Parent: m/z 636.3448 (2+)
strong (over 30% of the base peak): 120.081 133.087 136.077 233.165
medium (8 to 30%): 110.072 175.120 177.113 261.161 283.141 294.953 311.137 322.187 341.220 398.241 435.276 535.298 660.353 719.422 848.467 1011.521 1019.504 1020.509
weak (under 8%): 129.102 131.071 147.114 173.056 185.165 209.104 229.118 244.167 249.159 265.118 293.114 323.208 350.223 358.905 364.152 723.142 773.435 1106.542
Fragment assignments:
110.072 → imm H
120.081 → imm F
129.102 → y1-H2O
136.077 → imm Y
147.114 → y1
233.165 → a2
244.167 → y2
261.161 → b2
265.118 → internal YE-CO
293.114 → internal YE
322.187 → internal ALH
323.208 → y3-H2O
341.220 → y3
364.152 → internal YEA
398.241 → y4
535.298 → y5
719.422 → y7
848.467 → y8
1011.521 → y9
Interpretation: FLYEALHGPPK
Confidence in the match: 99%
Close rivals: -
Modified residues: none
Elemental formula: C62H90N14O15
Intensity explained: 55%
Cleavages seen: 8 of 10
From protein: Adenylosuccinate synthetase isozyme 2 (ADSS2, P30520)
Observed mass: 1270.675 Da

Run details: Organism: Homo sapiens. Fragmentation = HCD.